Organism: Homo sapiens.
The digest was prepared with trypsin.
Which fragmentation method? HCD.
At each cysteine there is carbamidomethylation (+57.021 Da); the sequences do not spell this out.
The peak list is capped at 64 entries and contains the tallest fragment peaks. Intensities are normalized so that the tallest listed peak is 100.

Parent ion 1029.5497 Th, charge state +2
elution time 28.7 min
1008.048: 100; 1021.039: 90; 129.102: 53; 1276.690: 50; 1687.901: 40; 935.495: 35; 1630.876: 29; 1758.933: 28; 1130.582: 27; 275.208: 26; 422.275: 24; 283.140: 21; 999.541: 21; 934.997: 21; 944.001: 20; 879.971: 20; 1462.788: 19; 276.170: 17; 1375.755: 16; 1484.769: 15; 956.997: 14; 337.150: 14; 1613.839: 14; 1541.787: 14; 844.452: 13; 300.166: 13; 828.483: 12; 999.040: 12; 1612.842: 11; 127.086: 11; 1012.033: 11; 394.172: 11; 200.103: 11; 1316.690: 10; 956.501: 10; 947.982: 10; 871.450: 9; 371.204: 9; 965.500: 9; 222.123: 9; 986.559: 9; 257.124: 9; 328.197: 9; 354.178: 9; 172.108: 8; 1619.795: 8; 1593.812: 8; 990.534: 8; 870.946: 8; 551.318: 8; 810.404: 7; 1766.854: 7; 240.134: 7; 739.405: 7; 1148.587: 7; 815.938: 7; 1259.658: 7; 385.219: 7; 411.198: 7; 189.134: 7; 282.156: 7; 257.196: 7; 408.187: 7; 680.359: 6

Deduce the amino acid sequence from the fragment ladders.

Since the precursor at m/z 1029.5497 has charge 2+, its neutral mass is 2057.085 Da.

y ladder, starting at 19.018 for water plus a proton, read from the C-terminus:
y2 275.208: +256.190 = a gap consistent with K + K
y3 422.275: +147.067 = F
y4 551.318: +129.043 = E
y5 680.359: +129.041 = E
y? 1276.690: +596.331 = residues not identified by this step
y? 1375.755: +99.065 = V
y? 1462.788: +87.033 = S
y? 1630.876: +168.088 = possibly A + P (order not shown)
y? 1687.901: +57.025 = G
y? 1758.933: +71.032 = A
Intact peptide (MH+) less the final y ion: 299.16 = possibly L/I + W (order not shown)

Starting from a proton (1.007), the b series reads from the N-terminus:
b1 172.108: +171.101 = K with the terminal +43.01
b2 300.166: +128.058 = Q
b3 371.204: +71.038 = A

The steps fix [+43.0058]-KQAG(168.088 Da)SV(596.331 Da)EEF(256.190 Da), where a mass stands for residues that they leave open.

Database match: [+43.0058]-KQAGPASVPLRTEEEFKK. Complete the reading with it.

PA accounts for the 168.088 gap (calc. 168.090).
PLRTE accounts for the 596.331 gap (calc. 596.328).
KK accounts for the 256.190 gap (calc. 256.190).
The whole peptide comes to 2057.091 Da, against 2057.085 measured.

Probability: 99%
Fragment annotation: 129.102 y1-H2O, 172.108 b1, 200.103 int. QA, 257.124 int. QAG, 257.196 y2-H2O, 275.208 y2, 276.170 int. FK, 282.156 b2-H2O, 283.140 b2-NH3, 300.166 b2, 354.178 b3-NH3, 371.204 b3, 411.198 b4-NH3, 422.275 y3, 551.318 y4, 680.359 y5, 810.404 b15-NH3++, 815.938 y14++, 844.452 y15++, 871.450 y16-NH3++, 879.971 y16++, 934.997 y17-H2O++, 935.495 y17-NH3++, 944.001 y17++, 947.982 b17-NH3++, 956.501 b17++, 956.997 b17++ isotope, 1021.039 p-NH3++, 1259.658 y10-NH3, 1276.690 y10, 1375.755 y11, 1462.788 y12, 1613.839 y14-NH3, 1619.795 b15-NH3, 1630.876 y14, 1687.901 y15, 1758.933 y16, 1766.854 b16-NH3